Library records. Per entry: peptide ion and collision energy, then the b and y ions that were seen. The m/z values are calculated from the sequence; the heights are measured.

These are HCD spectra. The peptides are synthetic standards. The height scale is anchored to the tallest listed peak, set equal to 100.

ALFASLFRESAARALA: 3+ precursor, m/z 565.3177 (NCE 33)
185.1284 : 11 = b2, 332.1969 : 3 = b3, 546.3015 : 3 = y10++, 602.8435 : 3 = y11++, 603.3501 : 2 = b6, 646.3595 : 24 = y12++, 681.8781 : 40 = y13++, 710.8884 : 2 = b13++, 746.4070 : 2 = b14++, 755.4122 : 100 = y14++,
811.9543 : 2 = y15++

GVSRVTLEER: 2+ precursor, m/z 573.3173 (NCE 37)
157.0972 : 16 = b2, 175.1190 : 78 = y1, 244.1292 : 5 = b3, 304.1616 : 100 = y2, 357.2189 : 1 = b7++, 400.2303 : 18 = b4, 433.2041 : 9 = y3, 451.7563 : 1 = y7++, 486.2614 : 4 = b9++, 495.2724 : 5 = y8++,
499.2987 : 4 = b5, 546.2882 : 11 = y4, 600.3464 : 13 = b6, 647.3359 : 43 = y5, 713.4304 : 19 = b7, 746.4043 : 40 = y6, 842.4730 : 68 = b8, 971.5156 : 28 = b9, 989.5374 : 13 = y8

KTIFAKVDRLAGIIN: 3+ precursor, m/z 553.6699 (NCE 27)
133.0608 : 81 = y1, 230.1499 : 1 = b2, 246.1448 : 19 = y2, 343.2340 : 1 = b3, 561.3395 : 2 = b5, 586.8611 : 2 = b10++, 622.3797 : 4 = b11++, 650.8904 : 15 = b12++, 689.4344 : 1 = b6, 707.4324 : 100 = b13++,
715.4299 : 2 = y13++, 763.9745 : 60 = b14++, 765.9537 : 5 = y14++

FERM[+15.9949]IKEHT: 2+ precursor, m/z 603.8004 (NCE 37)
120.0655 : 3 = y1, 257.1244 : 100 = y2, 277.1183 : 16 = b2, 386.1670 : 19 = y3, 433.2194 : 29 = b3, 475.7419 : 13 = b7++, 514.2620 : 13 = y4, 530.2662 : 84 = y8++, 544.2713 : 48 = b8++, 580.2548 : 6 = b4,
627.3461 : 10 = y5, 693.3389 : 10 = b5, 821.4338 : 19 = b6, 950.4764 : 29 = b7

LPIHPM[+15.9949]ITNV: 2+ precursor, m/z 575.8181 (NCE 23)
118.0863 : 17 = y1, 211.1441 : 4 = b2, 232.1292 : 67 = y2, 324.2282 : 3 = b3, 333.1768 : 29 = y3, 409.7333 : 7 = b7++, 446.2609 : 7 = y4, 460.2571 : 21 = b8++, 461.2871 : 26 = b4, 517.2786 : 100 = b9++,
519.2761 : 14 = y9++, 690.3491 : 27 = y6, 705.3752 : 15 = b6, 818.4593 : 54 = b7, 827.4080 : 5 = y7, 919.5070 : 91 = b8, 940.4921 : 4 = y8, 1033.5499 : 54 = b9, 1037.5448 : 10 = y9

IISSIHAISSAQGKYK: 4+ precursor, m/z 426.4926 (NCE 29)
147.1128 : 25 = y1, 227.1754 : 31 = b2, 310.1761 : 31 = y2, 312.1792 : 10 = y5++, 347.6978 : 13 = y6++, 391.2138 : 17 = y7++, 397.2156 : 28 = y11+++, 434.7298 : 16 = y8++, 434.9103 : 8 = y12+++, 438.2711 : 7 = y3,
463.9210 : 14 = y13+++, 491.2718 : 9 = y9++, 492.9317 : 100 = y14+++, 495.2926 : 78 = y4, 526.7904 : 23 = y10++, 530.6264 : 13 = y15+++, 595.3198 : 88 = y11++, 623.3511 : 52 = y5, 651.8619 : 14 = y12++, 694.3882 : 30 = y6,
695.3779 : 41 = y13++, 738.8939 : 80 = y14++, 781.4203 : 23 = y7, 868.4523 : 45 = y8, 981.5364 : 17 = y9, 1052.5735 : 19 = y10

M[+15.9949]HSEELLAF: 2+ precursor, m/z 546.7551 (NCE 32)
166.0863 : 100 = y1, 237.1234 : 48 = y2, 285.1016 : 18 = b2, 315.6130 : 2 = b5++, 372.1336 : 6 = b3, 428.6971 : 2 = b7++, 501.1762 : 6 = b4, 630.2188 : 39 = b5, 743.3029 : 78 = b6, 856.3869 : 24 = b7,
927.4241 : 6 = b8

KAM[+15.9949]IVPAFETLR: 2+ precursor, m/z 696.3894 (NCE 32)
175.1190 : 13 = y1, 200.1394 : 5 = b2, 288.2030 : 4 = y2, 347.1747 : 6 = b3, 389.2507 : 4 = y3, 460.2588 : 6 = b4, 518.2933 : 1 = y4, 559.3272 : 14 = b5, 632.3419 : 1 = y11++, 665.3617 : 3 = y5,
736.3988 : 3 = y6, 833.4516 : 100 = y7, 932.5200 : 25 = y8, 1003.5281 : 1 = b9, 1045.6040 : 15 = y9, 1104.5758 : 1 = b10, 1192.6394 : 5 = y10, 1263.6765 : 9 = y11